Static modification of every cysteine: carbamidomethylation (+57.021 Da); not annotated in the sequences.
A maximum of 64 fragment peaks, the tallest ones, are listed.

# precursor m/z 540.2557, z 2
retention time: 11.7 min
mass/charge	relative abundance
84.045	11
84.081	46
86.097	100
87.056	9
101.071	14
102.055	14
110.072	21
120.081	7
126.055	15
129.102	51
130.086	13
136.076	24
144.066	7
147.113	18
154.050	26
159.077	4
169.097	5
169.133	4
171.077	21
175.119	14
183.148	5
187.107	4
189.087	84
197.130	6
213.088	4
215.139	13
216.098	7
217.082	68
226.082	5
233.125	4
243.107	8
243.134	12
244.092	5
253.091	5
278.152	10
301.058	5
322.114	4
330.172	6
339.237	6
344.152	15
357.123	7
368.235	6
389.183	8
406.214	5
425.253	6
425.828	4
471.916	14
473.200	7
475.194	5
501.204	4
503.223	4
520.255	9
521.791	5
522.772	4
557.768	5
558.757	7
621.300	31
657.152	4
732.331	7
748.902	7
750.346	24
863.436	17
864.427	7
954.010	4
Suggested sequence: SELETNQMK, probability 0.99
Chemical formula: C43H74N12O18S
Cleavages seen: 7 of 8
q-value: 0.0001
Protein's organism: Saccharomyces cerevisiae
Observed mass: 1078.497 Da
Ion assignments: 147.113 = y1; 278.152 = y2; 406.214 = y3; 520.255 = y4; 621.300 = y5; 750.346 = y6; 863.436 = y7; 217.082 = b2; 330.172 = b3; 129.102 = y1-H2O; 130.086 = y1-NH3; 389.183 = y3-NH3; 503.223 = y4-NH3; 732.331 = y6-H2O; 189.087 = a2; 215.139 = internal-EL-CO; 216.098 = internal-TN; 243.107 = internal-NQ; 243.134 = internal-EL; 473.200 = internal-ETNQ; 475.194 = internal-TNQM; 84.045 = Imm-E-H2O; 84.081 = Imm-K-NH3; 86.097 = Imm-L/I; 87.056 = Imm-N; 101.071 = Imm-Q; 102.055 = Imm-E

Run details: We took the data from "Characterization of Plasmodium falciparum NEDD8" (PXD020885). This one is from Saccharomyces cerevisiae. The proteins had been digested by trypsin. For these measurements the instrument was Q Exactive HF and fragmentation was done by HCD.